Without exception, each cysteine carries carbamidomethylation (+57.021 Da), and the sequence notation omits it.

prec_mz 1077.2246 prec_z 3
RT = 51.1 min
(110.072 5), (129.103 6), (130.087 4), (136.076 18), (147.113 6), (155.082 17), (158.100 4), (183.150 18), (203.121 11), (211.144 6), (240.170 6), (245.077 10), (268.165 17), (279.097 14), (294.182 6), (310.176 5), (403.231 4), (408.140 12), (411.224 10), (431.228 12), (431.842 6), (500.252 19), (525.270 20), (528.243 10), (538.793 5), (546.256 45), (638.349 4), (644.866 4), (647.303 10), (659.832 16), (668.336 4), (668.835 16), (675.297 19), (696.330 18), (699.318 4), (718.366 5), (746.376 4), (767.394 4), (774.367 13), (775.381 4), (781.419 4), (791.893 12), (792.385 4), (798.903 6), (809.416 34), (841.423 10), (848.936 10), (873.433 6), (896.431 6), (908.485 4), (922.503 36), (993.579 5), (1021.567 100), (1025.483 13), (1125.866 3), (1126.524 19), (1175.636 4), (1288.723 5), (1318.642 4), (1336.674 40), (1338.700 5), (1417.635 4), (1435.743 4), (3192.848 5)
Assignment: LVDSSGHILVPGIYDEVVPLTEEEINTYK
Confidence: 0.99
Theoretical neutral mass: 3228.6442 Da | Error: +2.4 ppm | Cleavages seen: 17 of 28 | Source protein: Beta-Ala-His dipeptidase (CNDP1, Q96KN2) | Residues: 283-311 | Neutral mass: 3228.652 Da | Order not fixed by the main ion series: L1-H7, P11-G12, Y14-V17, P19-L20
Annotated peaks:
mz,ion
1021.567,b10
546.256,internal PGIYD
1336.674,y11
922.503,b9
809.416,b8
525.270,y4
1126.524,y9
675.297,internal PGIYDE
183.150,internal PL-CO
136.076,Imm-Y
696.330,b7
268.165,internal PGI
155.082,internal PG
668.835,y11^2
659.832,y11-H2O^2
279.097,internal YD
1025.483,y8
431.228,internal PGIY
408.140,internal YDE
411.224,y3
245.077,internal DE
211.144,internal PL
147.113,y1
129.103,y1-H2O
896.431,y7
110.072,Imm-H
310.176,y2
1288.723,b13
718.366,y12^2
699.318,internal PLTEEE
781.419,a8
644.866,b13^2
638.349,y5
767.394,y6
130.087,y1-NH3
1175.636,b12
1318.642,y11-H2O
668.336,a7
1435.743,y12

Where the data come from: Organism of origin: Homo sapiens. Fragmentation used: HCD.